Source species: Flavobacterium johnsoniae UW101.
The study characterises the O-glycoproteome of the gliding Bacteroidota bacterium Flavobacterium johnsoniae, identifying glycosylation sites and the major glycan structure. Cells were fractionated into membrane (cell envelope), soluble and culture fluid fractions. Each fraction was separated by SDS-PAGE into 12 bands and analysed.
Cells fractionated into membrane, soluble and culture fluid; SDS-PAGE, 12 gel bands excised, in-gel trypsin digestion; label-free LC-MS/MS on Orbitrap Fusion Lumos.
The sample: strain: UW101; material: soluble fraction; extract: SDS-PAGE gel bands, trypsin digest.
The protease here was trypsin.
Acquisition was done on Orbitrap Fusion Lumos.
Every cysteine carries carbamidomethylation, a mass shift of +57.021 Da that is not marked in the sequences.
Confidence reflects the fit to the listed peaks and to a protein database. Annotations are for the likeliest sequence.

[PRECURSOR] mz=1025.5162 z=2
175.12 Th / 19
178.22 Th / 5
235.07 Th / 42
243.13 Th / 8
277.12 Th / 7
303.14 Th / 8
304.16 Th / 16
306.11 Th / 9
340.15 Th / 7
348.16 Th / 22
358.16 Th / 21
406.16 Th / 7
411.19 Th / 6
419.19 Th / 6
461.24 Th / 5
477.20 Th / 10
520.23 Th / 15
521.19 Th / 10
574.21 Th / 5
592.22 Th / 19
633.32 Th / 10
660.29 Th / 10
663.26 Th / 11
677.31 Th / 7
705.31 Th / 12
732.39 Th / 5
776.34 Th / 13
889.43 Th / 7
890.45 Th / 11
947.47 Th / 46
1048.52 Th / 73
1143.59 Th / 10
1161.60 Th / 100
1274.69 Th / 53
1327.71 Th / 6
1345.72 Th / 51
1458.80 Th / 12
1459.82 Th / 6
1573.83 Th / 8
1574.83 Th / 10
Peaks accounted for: 175.12 is y1, 304.16 is y2, 520.23 is y4, 633.32 is y5, 732.39 is y6, 890.45 is y8, 947.47 is y9, 1048.52 is y10, 1161.60 is y11, 1274.69 is y12, 1345.72 is y13, 1458.80 is y14, 1573.83 is y15, 235.07 is b2, 348.16 is b3, 477.20 is b4, 592.22 is b5, 705.31 is b6, 776.34 is b7, 889.43 is b8, 1143.59 is y11-H2O, 1327.71 is y13-H2O, 574.21 is b5-H2O, 677.31 is a6, 243.13 is LE internal, 277.12 is M(diox)L internal, 340.15 is LED-H2O internal, 358.16 is LED internal, 406.16 is M(diox)LE internal, 521.19 is M(diox)LED internal, 1574.83 is y15 13C
Match: AM(diox)LEDIAILTGGTVISEER (90%)
Calculated monoisotopic mass: 2049.0300 Da | Precursor mass error: -5.9 ppm | Explained intensity: 91% | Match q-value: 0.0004 | Neutral mass: 2049.018 Da | Order taken from the database: A1-M2, G12-T13, S16-E17